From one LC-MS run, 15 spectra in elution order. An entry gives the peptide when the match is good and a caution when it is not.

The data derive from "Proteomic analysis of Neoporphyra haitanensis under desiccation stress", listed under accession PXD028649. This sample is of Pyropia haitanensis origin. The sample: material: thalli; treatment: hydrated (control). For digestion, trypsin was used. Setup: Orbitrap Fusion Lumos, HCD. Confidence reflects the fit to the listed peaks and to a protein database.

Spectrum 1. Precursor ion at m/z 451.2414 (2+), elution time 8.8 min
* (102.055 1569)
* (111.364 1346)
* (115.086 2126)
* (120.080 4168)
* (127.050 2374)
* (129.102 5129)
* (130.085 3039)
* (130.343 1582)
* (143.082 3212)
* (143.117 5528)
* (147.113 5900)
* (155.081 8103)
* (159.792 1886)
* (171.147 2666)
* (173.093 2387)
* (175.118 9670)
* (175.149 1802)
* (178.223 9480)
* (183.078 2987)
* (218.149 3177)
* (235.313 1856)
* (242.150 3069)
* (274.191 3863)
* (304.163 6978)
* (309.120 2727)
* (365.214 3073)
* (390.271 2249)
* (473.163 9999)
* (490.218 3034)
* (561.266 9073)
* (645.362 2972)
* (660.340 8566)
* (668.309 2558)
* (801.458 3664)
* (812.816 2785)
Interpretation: AAVVAADER
Assignment confidence: probable
Could also be: n/a
Calculated monoisotopic mass: 900.4665 Da | Precursor error: +1.9 ppm | Intensity explained: 33% | Residues the ladder does not order: A6-D7
Fragment assignments: 102.055 is imm. E, 115.086 is a2, 143.082 is b2, 175.118 is y1, 242.150 is b3, 304.163 is y2, 490.218 is y4, 561.266 is y5, 660.340 is y6

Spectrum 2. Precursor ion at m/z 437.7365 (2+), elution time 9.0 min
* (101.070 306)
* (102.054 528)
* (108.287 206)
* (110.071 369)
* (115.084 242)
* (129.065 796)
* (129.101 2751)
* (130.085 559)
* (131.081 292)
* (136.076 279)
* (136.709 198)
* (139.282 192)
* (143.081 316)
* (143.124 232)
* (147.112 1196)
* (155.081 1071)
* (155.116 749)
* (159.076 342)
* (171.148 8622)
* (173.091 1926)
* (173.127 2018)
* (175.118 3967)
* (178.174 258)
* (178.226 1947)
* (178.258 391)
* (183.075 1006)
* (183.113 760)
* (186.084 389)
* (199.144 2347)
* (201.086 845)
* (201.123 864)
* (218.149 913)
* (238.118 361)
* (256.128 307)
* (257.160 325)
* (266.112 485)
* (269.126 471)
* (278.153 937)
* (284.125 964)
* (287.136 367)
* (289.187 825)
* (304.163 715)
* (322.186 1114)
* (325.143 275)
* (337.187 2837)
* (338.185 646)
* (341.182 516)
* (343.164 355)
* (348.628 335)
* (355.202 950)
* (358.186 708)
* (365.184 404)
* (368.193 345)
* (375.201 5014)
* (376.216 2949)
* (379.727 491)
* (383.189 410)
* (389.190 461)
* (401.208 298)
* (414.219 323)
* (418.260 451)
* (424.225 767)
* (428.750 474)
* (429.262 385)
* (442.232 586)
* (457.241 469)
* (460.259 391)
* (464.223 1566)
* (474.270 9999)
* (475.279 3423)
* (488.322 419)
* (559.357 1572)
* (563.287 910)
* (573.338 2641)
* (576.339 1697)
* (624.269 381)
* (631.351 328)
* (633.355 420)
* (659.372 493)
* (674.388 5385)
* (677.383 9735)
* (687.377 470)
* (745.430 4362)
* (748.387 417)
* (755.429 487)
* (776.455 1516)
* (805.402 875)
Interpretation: EATVVAER
Assignment confidence: secure
Could also be: n/a
Calculated monoisotopic mass: 873.4556 Da | Precursor error: +3.3 ppm | Intensity explained: 35% | Residues the ladder does not order: none
Fragment assignments: 102.054 is a1, 173.091 is a2, 175.118 is y1, 183.075 is b2-H2O, 201.086 is b2, 284.125 is b3-H2O, 287.136 is y2-NH3, 304.163 is y2, 375.201 is y3, 383.189 is b4-H2O, 401.208 is b4, 457.241 is y4-NH3, 474.270 is y4, 573.338 is y5, 674.388 is y6, 745.430 is y7

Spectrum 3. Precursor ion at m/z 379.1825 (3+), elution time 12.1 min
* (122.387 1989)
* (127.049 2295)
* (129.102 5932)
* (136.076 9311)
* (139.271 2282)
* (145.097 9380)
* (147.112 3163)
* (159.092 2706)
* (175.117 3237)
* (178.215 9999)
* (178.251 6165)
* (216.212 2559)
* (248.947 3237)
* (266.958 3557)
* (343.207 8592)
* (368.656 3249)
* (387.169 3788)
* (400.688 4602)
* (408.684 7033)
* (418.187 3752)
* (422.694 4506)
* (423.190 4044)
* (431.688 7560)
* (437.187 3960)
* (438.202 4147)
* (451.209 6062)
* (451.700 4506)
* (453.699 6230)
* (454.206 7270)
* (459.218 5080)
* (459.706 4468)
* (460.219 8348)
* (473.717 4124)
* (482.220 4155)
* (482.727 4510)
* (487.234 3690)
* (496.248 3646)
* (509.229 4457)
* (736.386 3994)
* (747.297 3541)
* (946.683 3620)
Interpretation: no reliable match

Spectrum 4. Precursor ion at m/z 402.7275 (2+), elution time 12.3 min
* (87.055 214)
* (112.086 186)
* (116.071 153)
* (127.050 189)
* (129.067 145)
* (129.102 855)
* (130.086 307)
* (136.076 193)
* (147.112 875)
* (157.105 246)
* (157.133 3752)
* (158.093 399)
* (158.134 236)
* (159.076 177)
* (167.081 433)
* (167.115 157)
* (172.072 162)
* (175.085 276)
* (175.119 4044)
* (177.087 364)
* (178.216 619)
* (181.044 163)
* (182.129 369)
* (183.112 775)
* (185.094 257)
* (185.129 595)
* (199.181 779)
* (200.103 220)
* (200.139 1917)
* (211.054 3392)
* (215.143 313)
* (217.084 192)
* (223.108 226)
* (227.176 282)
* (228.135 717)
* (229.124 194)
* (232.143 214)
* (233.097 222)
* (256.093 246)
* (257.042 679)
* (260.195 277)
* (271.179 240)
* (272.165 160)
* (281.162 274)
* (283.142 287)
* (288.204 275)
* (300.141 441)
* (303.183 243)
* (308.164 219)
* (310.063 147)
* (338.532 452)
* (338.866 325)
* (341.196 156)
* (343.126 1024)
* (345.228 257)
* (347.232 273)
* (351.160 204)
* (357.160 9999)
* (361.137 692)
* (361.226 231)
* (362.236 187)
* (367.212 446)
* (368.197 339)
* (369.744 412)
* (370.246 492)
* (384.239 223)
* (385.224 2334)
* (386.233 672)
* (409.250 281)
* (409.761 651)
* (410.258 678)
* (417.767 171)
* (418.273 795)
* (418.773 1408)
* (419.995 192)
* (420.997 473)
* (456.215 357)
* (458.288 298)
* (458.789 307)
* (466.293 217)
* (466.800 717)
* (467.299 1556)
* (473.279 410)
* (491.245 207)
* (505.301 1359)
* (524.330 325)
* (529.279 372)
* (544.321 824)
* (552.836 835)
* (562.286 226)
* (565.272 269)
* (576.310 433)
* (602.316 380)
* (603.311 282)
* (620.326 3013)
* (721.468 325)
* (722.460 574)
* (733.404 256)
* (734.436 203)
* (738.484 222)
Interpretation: ALDTGSIK
Assignment confidence: favoured
Could also be: n/a
Fragment assignments: 129.102 is y1-H2O, 130.086 is y1-NH3, 147.112 is y1, 157.133 is a2, 167.115 is b2-H2O, 185.129 is b2, 260.195 is y2, 272.165 is a3, 347.232 is y3, 367.212 is y7++, 386.233 is y4-H2O, 505.301 is y5, 602.316 is y6-H2O, 620.326 is y6, 733.404 is y7

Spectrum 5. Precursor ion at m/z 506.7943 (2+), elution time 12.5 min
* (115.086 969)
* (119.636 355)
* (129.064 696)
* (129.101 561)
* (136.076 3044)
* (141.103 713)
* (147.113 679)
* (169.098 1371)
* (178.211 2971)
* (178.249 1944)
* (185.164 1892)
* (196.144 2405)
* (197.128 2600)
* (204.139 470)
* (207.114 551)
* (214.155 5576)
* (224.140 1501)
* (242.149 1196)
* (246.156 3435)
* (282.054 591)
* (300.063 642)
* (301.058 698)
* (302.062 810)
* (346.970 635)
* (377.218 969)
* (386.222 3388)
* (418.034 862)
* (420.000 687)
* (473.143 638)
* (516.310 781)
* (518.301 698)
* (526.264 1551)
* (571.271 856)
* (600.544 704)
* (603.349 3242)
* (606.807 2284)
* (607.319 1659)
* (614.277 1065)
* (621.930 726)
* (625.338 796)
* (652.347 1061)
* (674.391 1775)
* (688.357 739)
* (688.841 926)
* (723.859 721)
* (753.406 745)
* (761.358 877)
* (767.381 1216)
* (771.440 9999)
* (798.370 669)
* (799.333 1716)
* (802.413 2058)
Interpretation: QLPASAAQVK
Assignment confidence: probable
Could also be: n/a
Calculated monoisotopic mass: 1011.5713 Da | Precursor error: +2.7 ppm | Intensity explained: 39% | Residues the ladder does not order: Q1-L2, A6-V9
Fragment assignments: 129.101 is y1-H2O, 147.113 is y1, 214.155 is a2, 224.140 is b2-H2O, 242.149 is b2, 377.218 is y8-H2O++, 386.222 is y8++, 516.310 is y5, 526.264 is internal PASAAQ, 603.349 is y6, 674.391 is y7, 771.440 is y8

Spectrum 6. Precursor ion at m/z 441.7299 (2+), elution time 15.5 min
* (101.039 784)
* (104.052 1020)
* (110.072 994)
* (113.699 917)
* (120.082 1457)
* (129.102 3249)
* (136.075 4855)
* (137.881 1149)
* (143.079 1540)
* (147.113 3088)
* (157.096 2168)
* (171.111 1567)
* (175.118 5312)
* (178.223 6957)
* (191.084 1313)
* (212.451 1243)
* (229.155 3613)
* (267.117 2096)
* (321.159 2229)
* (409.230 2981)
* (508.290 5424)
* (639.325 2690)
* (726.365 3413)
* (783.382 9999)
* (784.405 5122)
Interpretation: VGSMVAYR
Assignment confidence: probable
Could also be: n/a
Calculated monoisotopic mass: 881.4429 Da | Precursor error: +2.6 ppm | Intensity explained: 56% | Residues the ladder does not order: V5-Y7
Fragment assignments: 104.052 is imm. M, 129.102 is a2, 136.075 is imm. Y, 157.096 is b2, 171.111 is internal VA, 175.118 is y1, 321.159 is y2-NH3, 508.290 is y4, 639.325 is y5, 726.365 is y6, 783.382 is y7

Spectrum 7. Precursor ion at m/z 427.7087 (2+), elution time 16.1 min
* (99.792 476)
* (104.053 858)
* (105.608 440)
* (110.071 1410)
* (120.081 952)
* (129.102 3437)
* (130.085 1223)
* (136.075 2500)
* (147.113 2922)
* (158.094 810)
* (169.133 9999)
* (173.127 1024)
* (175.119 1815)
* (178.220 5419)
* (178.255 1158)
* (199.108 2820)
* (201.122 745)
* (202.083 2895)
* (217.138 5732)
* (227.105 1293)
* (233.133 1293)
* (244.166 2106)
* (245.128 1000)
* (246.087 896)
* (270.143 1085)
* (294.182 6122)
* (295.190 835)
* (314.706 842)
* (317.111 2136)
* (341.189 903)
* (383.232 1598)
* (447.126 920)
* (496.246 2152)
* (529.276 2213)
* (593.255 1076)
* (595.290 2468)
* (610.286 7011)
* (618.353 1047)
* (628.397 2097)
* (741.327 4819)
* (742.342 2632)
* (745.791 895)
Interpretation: LMNSDFK
Assignment confidence: probable
Could also be: n/a
Calculated monoisotopic mass: 853.4004 Da | Precursor error: +2.9 ppm | Intensity explained: 42% | Residues the ladder does not order: S4-D5
Fragment assignments: 104.053 is imm. M, 120.081 is imm. F, 129.102 is y1-H2O, 130.085 is y1-NH3, 147.113 is y1, 217.138 is a2, 245.128 is b2, 294.182 is y2, 317.111 is internal NSD, 496.246 is y4, 593.255 is y5-NH3, 610.286 is y5, 741.327 is y6

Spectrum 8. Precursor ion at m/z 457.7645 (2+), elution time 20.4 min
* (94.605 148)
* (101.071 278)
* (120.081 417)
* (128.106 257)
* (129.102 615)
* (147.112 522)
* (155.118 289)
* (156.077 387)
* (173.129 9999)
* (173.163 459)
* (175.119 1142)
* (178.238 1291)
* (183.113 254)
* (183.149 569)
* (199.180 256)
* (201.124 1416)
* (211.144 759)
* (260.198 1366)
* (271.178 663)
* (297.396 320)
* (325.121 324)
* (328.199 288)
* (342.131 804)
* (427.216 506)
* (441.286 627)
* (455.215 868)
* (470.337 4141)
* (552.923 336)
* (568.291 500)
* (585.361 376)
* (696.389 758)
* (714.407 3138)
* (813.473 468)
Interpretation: TVEDPIIK
Assignment confidence: secure
Could also be: n/a
Calculated monoisotopic mass: 913.5120 Da | Precursor error: +2.6 ppm | Intensity explained: 75% | Residues the ladder does not order: P5-I6
Fragment assignments: 129.102 is y1-H2O, 147.112 is y1, 173.129 is a2, 183.113 is b2-H2O, 183.149 is internal PI-CO, 201.124 is b2, 211.144 is internal PI, 260.198 is y2, 342.131 is internal EDP, 455.215 is internal EDPI, 470.337 is y4, 585.361 is y5, 696.389 is y6-H2O, 714.407 is y6, 813.473 is y7

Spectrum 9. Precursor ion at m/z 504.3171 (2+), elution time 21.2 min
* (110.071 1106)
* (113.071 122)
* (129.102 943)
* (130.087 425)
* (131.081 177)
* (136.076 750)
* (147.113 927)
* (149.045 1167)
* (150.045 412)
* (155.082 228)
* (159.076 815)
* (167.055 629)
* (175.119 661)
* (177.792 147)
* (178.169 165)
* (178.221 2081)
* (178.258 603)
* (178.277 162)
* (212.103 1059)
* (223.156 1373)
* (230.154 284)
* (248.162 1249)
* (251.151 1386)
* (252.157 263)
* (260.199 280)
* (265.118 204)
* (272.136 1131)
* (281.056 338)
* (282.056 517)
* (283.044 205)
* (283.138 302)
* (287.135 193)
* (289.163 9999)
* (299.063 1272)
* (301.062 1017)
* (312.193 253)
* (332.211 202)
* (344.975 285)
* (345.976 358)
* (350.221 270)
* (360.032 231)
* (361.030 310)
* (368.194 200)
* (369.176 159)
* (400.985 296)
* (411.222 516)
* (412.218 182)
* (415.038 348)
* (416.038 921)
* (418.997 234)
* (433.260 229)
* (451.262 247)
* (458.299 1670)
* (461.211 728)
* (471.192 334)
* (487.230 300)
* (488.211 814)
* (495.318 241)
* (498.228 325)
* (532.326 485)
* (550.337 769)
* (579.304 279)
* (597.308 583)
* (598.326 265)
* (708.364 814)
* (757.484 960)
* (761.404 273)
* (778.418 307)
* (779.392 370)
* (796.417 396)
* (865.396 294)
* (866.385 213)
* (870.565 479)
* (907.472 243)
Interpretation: HLVTVPLTK
Assignment confidence: probable
Could also be: n/a
Calculated monoisotopic mass: 1006.6175 Da | Precursor error: +2.1 ppm | Intensity explained: 28% | Residues the ladder does not order: P6-L7
Fragment assignments: 110.071 is imm. H, 129.102 is y1-H2O, 130.087 is y1-NH3, 147.113 is y1, 223.156 is a2, 230.154 is y2-H2O, 248.162 is y2, 251.151 is b2, 312.193 is internal PLT, 332.211 is b3-H2O, 350.221 is b3, 433.260 is b4-H2O, 451.262 is b4, 458.299 is y4, 495.318 is precursor-H2O++, 532.326 is b5-H2O, 550.337 is b5, 757.484 is y7, 870.565 is y8

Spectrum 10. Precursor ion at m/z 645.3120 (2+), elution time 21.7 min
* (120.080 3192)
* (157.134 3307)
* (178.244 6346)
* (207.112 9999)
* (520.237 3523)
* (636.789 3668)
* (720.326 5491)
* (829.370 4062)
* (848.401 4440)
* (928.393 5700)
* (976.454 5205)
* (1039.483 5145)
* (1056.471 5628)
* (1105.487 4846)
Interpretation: ALEQQWETER
Assignment confidence: probable
Could also be: n/a
Calculated monoisotopic mass: 1288.6048 Da | Precursor error: +3.6 ppm | Intensity explained: 38% | Residues the ladder does not order: A1-L2, W6-R10
Fragment assignments: 157.134 is a2, 636.789 is precursor-NH3++, 720.326 is y5, 848.401 is y6, 976.454 is y7, 1105.487 is y8

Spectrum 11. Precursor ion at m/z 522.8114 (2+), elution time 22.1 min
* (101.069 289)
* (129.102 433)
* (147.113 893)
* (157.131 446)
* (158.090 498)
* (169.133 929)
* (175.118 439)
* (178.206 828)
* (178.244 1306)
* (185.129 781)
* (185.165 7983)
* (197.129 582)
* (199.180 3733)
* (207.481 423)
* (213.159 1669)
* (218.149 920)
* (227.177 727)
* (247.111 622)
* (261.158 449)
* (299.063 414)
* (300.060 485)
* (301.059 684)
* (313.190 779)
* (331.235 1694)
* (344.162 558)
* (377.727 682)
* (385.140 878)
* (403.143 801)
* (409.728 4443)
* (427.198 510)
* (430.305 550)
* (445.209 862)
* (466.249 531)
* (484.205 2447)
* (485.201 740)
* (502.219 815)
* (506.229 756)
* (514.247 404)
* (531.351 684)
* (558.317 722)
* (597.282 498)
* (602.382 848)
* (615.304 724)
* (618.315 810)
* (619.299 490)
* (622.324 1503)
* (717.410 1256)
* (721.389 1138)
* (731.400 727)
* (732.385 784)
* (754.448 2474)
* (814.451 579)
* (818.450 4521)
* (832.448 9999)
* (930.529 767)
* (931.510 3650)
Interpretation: IIPVM[Oxidation]TINK
Assignment confidence: probable
Could also be: n/a
Calculated monoisotopic mass: 1043.6049 Da | Precursor error: +3.2 ppm | Intensity explained: 28% | Residues the ladder does not order: M5-I7
Fragment assignments: 129.102 is y1-H2O, 147.113 is y1, 199.180 is a2, 227.177 is b2, 261.158 is y2, 377.727 is y7-CH4SO++, 409.728 is y7++, 622.324 is y5, 721.389 is y6, 754.448 is y7-CH4SO, 818.450 is y7

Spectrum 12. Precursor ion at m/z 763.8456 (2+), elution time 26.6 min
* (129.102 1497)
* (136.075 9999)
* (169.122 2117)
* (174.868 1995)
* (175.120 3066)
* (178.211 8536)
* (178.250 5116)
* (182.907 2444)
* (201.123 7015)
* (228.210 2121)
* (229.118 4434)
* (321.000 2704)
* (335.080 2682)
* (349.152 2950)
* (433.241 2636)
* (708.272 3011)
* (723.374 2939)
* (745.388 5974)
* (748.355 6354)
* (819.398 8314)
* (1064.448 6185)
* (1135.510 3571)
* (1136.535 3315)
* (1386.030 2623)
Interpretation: DLYANMAGEENATK
Assignment confidence: probable
Could also be: n/a
Calculated monoisotopic mass: 1525.6719 Da | Precursor error: +3.1 ppm | Intensity explained: 52% | Residues the ladder does not order: D1-L2, N5-M6, G8-E10, N11-K14
Fragment assignments: 129.102 is y1-H2O, 136.075 is imm. Y, 201.123 is a2, 229.118 is b2, 349.152 is internal YAN, 433.241 is y4, 748.355 is y7, 819.398 is y8, 1064.448 is y10, 1135.510 is y11

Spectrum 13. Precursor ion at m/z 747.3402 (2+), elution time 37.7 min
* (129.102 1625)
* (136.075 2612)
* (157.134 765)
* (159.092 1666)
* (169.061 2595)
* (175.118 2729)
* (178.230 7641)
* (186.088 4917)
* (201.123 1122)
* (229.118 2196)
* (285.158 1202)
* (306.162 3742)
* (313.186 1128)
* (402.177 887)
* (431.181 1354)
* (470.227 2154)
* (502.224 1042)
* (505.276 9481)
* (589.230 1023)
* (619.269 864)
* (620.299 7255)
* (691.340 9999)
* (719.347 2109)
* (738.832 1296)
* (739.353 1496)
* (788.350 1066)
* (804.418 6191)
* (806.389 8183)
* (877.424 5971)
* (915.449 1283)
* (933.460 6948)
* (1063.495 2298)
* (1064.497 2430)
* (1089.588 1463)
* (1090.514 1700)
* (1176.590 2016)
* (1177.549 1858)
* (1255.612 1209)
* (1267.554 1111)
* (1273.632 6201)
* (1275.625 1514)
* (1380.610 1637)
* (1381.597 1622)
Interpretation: IDSDWASVQADMR
Assignment confidence: secure
Could also be: n/a
Calculated monoisotopic mass: 1492.6616 Da | Precursor error: +2.8 ppm | Intensity explained: 29% | Residues the ladder does not order: S3-D4, V8-D11
Fragment assignments: 159.092 is imm. W, 175.118 is y1, 201.123 is a2, 229.118 is b2, 306.162 is y2, 431.181 is b4, 719.347 is y6, 738.832 is precursor-NH3++, 806.389 is y7, 877.424 is y8, 1063.495 is y9, 1064.497 is y9 M+1, 1380.610 is y12

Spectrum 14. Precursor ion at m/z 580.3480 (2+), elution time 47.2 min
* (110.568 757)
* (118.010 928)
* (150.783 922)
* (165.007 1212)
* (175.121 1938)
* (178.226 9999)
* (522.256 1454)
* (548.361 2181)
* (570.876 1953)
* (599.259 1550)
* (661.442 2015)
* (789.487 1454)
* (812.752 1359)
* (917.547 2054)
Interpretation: LEQQLFLIR
Assignment confidence: probable
Could also be: n/a
Calculated monoisotopic mass: 1158.6761 Da | Precursor error: +4.6 ppm | Intensity explained: 32% | Residues the ladder does not order: L1-E2, F6-I8
Fragment assignments: 175.121 is y1, 548.361 is y4, 661.442 is y5, 789.487 is y6, 917.547 is y7

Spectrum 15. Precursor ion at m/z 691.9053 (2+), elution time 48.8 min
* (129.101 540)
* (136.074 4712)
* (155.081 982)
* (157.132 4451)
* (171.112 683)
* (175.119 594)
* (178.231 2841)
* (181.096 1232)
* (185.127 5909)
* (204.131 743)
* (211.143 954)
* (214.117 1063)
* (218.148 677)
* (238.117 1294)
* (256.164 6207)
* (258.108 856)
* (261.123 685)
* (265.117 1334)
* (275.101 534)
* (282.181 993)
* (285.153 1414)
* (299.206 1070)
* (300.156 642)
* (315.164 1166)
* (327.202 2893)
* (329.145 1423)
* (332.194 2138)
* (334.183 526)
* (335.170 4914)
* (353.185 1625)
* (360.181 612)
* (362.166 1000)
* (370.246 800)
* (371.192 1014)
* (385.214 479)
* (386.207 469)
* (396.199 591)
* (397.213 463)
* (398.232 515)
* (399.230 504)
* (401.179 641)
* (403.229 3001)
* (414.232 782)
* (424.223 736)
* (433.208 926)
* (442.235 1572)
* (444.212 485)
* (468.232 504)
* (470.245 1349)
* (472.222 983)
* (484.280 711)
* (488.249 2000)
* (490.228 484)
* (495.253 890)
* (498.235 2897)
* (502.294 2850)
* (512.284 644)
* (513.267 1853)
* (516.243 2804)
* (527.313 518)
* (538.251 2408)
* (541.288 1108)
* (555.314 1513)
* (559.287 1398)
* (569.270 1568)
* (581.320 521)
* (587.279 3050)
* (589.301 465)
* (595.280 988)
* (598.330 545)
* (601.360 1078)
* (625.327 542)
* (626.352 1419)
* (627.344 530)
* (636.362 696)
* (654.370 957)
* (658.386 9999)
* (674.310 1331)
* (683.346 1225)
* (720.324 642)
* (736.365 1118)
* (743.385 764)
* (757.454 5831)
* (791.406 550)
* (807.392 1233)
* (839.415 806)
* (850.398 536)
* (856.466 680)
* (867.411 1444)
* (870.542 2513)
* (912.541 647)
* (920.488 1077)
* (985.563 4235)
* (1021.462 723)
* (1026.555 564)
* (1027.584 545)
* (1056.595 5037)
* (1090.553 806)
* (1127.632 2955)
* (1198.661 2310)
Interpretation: unassigned